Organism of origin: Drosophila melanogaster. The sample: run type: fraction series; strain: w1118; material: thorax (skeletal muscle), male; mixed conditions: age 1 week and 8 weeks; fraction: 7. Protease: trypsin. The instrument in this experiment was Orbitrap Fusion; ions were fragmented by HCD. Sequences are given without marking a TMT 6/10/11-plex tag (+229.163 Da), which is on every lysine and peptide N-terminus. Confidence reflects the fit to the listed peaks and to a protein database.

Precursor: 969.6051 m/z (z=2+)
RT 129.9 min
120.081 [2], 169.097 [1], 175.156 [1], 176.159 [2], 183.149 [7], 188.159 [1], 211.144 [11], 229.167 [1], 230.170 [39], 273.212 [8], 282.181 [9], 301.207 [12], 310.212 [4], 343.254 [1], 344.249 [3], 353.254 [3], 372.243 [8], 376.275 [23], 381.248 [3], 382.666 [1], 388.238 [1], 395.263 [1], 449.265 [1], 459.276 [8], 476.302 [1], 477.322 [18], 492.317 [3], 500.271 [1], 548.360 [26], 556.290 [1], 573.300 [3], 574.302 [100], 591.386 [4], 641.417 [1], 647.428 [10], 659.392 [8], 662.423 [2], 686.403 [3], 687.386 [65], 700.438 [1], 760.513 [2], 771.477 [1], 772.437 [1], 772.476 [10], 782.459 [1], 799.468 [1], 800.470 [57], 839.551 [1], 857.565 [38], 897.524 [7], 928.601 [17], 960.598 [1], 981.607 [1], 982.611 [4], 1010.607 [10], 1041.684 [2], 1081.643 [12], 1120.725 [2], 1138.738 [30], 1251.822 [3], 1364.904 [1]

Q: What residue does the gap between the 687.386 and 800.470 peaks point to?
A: The two peaks differ by 113.084; this matches leucine or isoleucine (L/I), residue mass 113.084.

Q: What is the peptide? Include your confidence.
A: AASDLLPIAPLVATK (prob. 0.99)

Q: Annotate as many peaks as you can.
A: 574.302 [b4], 687.386 [b5], 800.470 [b6], 230.170 [whole tag], 857.565 [y6], 1138.738 [y9], 548.360 [y3], 376.275 [y1], 477.322 [y2], 928.601 [y7], 301.207 [b1], 1081.643 [b9], 211.144 [LP internal], 1010.607 [b8], 647.428 [y4], 772.476 [a6], 282.181 [PIA internal], 459.276 [b3], 659.392 [a5], 273.212 [a1], 372.243 [b2], 183.149 [LP-CO internal], 897.524 [b7], 591.386 [PIAPLV internal], 982.611 [a8], 310.212 [PLV internal], 381.248 [APLV internal], 344.249 [a2], 492.317 [PIAPL internal], 1251.822 [y10], 760.513 [y5], 1120.725 [y9-H2O], 1041.684 [y8], 839.551 [y6-H2O], 1364.904 [y11], 782.459 [b6-H2O], 169.097 [AP internal], 960.598 [prec-H2O^2], 556.290 [b4-H2O], 395.263 [LPIA internal]

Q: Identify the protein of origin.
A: Axotactin (axo, M9PE65), residues 416 to 430.